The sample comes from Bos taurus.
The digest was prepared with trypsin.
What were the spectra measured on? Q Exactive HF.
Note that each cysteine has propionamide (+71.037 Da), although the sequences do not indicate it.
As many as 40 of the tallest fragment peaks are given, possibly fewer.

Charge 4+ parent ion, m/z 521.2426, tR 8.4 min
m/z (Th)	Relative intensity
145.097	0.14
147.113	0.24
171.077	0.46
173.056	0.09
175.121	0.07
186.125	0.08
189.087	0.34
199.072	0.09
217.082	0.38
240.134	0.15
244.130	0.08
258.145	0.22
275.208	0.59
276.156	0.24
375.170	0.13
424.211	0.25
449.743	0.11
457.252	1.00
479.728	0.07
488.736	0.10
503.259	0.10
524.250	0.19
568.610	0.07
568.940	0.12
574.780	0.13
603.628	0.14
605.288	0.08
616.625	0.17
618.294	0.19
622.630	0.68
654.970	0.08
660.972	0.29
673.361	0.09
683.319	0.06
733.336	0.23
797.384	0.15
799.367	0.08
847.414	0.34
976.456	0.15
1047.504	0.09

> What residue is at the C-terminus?
Lysine, written K.

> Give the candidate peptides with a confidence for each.
TDGSQKTESTAEGKEQEEK [99%]

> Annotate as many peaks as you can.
{"147.113": "y1", "276.156": "y2", "847.414": "y7", "424.211": "y7(2+)", "976.456": "y8", "488.736": "y8(2+)", "1047.504": "y9", "524.250": "y9(2+)", "574.780": "y10(2+)", "618.294": "y11(2+)", "733.336": "y13(2+)", "797.384": "y14(2+)", "603.628": "y16(3+)", "622.630": "y17(3+)", "660.972": "y18(3+)", "217.082": "b2", "258.145": "y2-H2O", "479.728": "y8-H2O(2+)", "199.072": "b2-H2O", "189.087": "a2", "173.056": "int. DG", "186.125": "int. GK"}

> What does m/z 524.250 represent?
The peak at m/z 524.250 belongs to y9(2+), i.e. the last 9 residues (AEGKEQEEK), charge 2+.